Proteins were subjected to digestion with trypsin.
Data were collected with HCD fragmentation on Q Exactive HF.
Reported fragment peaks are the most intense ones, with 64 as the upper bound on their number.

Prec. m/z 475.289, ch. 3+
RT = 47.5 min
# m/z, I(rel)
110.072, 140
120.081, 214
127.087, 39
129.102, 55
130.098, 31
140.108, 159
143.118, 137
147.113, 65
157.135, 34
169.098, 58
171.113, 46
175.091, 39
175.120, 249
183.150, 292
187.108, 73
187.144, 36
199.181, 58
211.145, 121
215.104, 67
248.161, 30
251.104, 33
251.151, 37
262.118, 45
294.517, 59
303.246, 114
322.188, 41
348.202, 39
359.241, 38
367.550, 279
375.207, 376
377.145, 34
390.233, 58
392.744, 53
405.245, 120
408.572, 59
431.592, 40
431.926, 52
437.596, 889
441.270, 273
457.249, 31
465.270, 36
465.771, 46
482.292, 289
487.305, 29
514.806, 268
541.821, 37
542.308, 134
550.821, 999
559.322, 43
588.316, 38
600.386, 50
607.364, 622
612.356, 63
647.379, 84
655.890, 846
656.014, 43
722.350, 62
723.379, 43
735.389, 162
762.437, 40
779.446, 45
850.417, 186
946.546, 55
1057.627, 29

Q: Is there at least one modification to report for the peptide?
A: Yes. To report: propionylation on K5.

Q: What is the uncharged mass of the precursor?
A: Computed: 1422.845 Da. Method: (m/z − 1.00728) × 3.

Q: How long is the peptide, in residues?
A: A total of 11 residues.

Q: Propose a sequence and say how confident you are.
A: IPLHK(prop)FTSIRR - 0.90

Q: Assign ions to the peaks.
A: 110.072 (imm H); 120.081 (imm F); 175.120 (y1); 183.150 (a2); 211.145 (b2); 251.151 (internal LH); 322.188 (internal HK(prop)); 348.202 (internal PLH); 367.550 (y8+++); 390.233 (y6++); 405.245 (y9+++); 437.596 (y10+++); 482.292 (y7++); 541.821 (y8-H2O++); 542.308 (y8-NH3++); 550.821 (y8++); 607.364 (y9++); 647.379 (y10-NH3++); 655.890 (y10++); 946.546 (y7-NH3)